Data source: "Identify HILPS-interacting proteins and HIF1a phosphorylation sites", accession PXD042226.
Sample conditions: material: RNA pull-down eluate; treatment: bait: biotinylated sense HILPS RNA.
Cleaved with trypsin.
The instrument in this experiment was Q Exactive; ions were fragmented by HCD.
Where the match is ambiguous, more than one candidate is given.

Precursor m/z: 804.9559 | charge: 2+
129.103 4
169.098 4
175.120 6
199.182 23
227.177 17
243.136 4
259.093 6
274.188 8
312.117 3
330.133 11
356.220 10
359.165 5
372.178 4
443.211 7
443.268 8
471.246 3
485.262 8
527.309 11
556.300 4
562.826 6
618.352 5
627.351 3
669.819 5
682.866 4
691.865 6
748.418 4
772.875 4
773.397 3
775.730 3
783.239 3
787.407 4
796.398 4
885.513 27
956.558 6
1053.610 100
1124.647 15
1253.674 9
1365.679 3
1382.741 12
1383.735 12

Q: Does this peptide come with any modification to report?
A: Negative.

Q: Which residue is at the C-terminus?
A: R = arginine.

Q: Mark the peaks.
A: 175.120 = y1 +R, 274.188 = y2 +V, 618.352 = y5 +KSE, 885.513 = y8 +PGI, 443.268 = y8^2, 956.558 = y9 +A, 1053.610 = y10 +P, 527.309 = y10^2, 1124.647 = y11 +A, 562.826 = y11^2, 1253.674 = y12 +E, 627.351 = y12^2, 1382.741 = y13 +E, 691.865 = y13^2, 748.418 = y14^2 +I, 227.177 = b2 +II, 356.220 = b3 +E, 485.262 = b4 +E, 556.300 = b5 +A, 682.866 = y13-H2O^2, 199.182 = a2, 169.098 = int. AP, 243.136 = int. IE, 259.093 = int. EE, 330.133 = int. EEA, 372.178 = int. IEE, 1383.735 = y13 isotope

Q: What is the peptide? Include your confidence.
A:
1. IIEEAPAPGIKSEVR - 0.99